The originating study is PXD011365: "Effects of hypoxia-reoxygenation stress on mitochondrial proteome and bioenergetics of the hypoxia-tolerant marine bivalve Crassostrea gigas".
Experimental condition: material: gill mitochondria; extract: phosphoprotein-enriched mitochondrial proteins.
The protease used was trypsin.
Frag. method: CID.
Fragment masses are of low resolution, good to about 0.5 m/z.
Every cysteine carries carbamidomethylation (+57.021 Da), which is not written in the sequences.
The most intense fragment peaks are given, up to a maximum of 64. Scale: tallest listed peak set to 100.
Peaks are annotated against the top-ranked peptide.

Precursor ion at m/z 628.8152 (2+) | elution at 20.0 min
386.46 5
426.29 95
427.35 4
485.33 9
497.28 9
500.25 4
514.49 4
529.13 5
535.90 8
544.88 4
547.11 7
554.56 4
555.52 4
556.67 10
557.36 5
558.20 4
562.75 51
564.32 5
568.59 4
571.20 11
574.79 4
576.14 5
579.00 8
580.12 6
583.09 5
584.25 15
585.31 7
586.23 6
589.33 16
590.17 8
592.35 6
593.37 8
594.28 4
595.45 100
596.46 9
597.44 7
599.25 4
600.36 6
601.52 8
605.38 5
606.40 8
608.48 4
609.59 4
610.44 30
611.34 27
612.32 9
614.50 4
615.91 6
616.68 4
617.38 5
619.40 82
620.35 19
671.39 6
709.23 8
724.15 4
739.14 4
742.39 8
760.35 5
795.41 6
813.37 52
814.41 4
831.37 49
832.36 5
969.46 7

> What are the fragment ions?
426.29 is y4 | 584.25 is y6 | 671.39 is y7 | 813.37 is y9 | 760.35 is b9 | 831.37 is b10 | 795.41 is y9-H2O | 497.28 is y5 or b6-H2O | 619.40 is prec-H2O++ | 427.35 is y4 iso1 | 585.31 is y6 iso1 | 814.41 is y9 iso1 | 832.36 is b10 iso1

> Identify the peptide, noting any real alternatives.
* ATAEAAASSAPPGR: 99%

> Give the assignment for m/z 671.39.
That peak, m/z 671.39, is y7: the last 7 residues (SSAPPGR), charge 1+.